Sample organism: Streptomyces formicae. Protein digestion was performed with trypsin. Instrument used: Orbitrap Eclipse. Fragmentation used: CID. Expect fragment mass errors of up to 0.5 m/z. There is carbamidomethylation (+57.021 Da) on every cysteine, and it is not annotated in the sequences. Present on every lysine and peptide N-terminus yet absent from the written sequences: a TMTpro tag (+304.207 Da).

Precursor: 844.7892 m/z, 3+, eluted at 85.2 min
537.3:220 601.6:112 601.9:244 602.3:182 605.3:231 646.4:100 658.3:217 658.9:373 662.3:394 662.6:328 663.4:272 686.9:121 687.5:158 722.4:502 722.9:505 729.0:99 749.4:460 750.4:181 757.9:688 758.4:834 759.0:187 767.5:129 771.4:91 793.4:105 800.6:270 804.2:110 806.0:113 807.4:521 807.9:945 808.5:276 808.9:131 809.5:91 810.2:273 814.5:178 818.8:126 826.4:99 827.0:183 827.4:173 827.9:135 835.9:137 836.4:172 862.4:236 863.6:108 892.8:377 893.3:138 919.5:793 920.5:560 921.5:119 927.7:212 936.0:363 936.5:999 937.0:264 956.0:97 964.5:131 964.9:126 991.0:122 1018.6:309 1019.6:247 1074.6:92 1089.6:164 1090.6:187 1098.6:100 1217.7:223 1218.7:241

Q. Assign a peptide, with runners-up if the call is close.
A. GFHGVGVDEIGAAVGISGPGLYR, 0.99

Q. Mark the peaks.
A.
mz,ion
936.5,b17++
807.9,b14++
919.5,y9+
757.9,b13++
920.5,y9+ M+1
722.9,b12++
749.4,y7+
662.3,y6+
892.8,b16++
1018.6,y10+
1019.6,y10+ M+1
601.9,b9++
862.4,y8+
605.3,y5+
1217.7,y13+
750.4,y7+ M+1
1089.6,y11+
964.5,b18++
686.9,b11++
863.6,y8+ M+1
646.4,b3+

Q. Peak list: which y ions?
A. y5, y6, y7, y8, y9, y10, y11 and y13.

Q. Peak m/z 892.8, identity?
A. The annotation at m/z 892.8 is b16++, which stands for the first 16 residues (GFHGVGVDEIGAAVGI), charge 2+.

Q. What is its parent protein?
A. TetR/AcrR family transcriptional regulator (J4032_30870, A0ABY3WWT3), residues 26 to 48 (not unique: other genes encoding it, 1).